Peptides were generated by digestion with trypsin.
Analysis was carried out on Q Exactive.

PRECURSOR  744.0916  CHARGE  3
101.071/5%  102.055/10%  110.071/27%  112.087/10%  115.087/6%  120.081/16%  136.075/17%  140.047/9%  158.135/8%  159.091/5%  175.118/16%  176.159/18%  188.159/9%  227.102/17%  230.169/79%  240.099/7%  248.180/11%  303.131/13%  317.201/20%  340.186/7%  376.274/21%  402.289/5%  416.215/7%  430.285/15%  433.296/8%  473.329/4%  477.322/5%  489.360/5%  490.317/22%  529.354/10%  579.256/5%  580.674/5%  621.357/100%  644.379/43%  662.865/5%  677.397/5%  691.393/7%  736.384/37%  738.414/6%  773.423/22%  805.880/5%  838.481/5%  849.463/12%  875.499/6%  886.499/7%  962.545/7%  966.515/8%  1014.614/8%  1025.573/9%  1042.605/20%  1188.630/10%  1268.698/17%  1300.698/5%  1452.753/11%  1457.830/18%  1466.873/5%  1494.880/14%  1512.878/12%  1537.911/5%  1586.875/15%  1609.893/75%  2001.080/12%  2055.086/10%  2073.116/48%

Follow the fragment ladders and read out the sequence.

The neutral mass is 2229.253 Da for the 3+ precursor at m/z 744.0916.

Reading from the C-terminal end, the y series starts at water plus a proton (19.018):
y1 376.274: +357.256 = K(+229.16)
y2 433.296: +57.022 = G
y3 490.317: +57.021 = G
y4 621.357: +131.040 = M
y5 736.384: +115.027 = a gap consistent with D
y6 849.463: +113.079 = L/I
y7 962.545: +113.082 = L/I
y? 1457.830: +495.285 = a gap (residues unknown)
y? 1586.875: +129.045 = E
Step from the last y ion to MH+: 643.39 = a gap (residues unknown)

b series | from N-terminus | start H+ (1.007):
b1 317.201: +316.194 = S with the terminal +229.16
b2 430.285: +113.084 = L/I
b3 529.354: +99.069 = V
b4 644.379: +115.025 = D
b5 773.423: +129.044 = E
b6 886.499: +113.076 = L/I
b7 1042.605: +156.106 = R
b9 1268.698: +226.093 = a mass that would fit E + P
b11 1494.880: +226.182 = a gap consistent with L/I + L/I
b12 1609.893: +115.013 = a gap consistent with D

That gives (tmt)-SLVDELR[226.093 Da]LL[115.013 Da]MGGK(tmt); these steps do not settle the rest. L stands for leucine or isoleucine, which have the same mass.

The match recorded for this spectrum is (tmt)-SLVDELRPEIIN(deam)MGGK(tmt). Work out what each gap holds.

226.093: PE, 226.095 by calculation
115.013: N(deam), 115.027 by calculation
The whole peptide comes to 2229.244 Da, against 2229.253 measured.

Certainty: 0.99
Ion assignments:
ion	m/z
y1	376.274
y2	433.296
y3	490.317
y4	621.357
y5	736.384
y6	849.463
y7	962.545
y11	1457.830
y12	1586.875
b1	317.201
b2	430.285
b3	529.354
b4	644.379
b5	773.423
b6	886.499
b7	1042.605
b9	1268.698
b10 2+	691.393
b11	1494.880
b12	1609.893
b7-NH3	1025.573
a2	402.289
a7	1014.614
a11	1466.873
prec-NH3 3+	738.414
PE internal	227.102
PEI internal	340.186
E immonium	102.055
R-NH3 immonium	112.087
whole tag	230.169